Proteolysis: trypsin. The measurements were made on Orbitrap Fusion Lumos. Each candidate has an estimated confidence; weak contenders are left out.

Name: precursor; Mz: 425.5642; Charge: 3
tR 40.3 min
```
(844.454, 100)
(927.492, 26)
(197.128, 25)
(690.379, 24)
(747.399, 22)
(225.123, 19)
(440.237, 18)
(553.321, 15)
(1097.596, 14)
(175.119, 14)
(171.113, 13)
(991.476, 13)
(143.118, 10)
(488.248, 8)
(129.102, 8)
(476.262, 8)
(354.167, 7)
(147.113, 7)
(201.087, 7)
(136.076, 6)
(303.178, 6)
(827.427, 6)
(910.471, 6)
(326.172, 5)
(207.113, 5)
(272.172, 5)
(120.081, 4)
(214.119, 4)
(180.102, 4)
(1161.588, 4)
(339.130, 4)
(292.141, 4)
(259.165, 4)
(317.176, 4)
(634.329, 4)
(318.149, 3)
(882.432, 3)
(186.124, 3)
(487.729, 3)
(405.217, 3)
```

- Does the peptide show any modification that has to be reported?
  Yes, this peptide carries oxidation on M4.

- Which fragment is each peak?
  175.119 y1, 303.178 y2, 440.237 y3, 553.321 y4, 690.379 y5, 747.399 y6, 844.454 y7, 1161.588 y10, 171.113 b2, 827.427 y7-NH3, 927.492 y8-CH4SO, 1097.596 y10-CH4SO, 143.118 a2, 292.141 int PGH, 318.149 int GIM[Oxidation]

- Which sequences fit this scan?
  {"IGIM[Oxidation]PGHIHQR": "very high, 99%"}

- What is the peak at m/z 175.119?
  m/z 175.119 = y1; the last residue (R), charge 1+.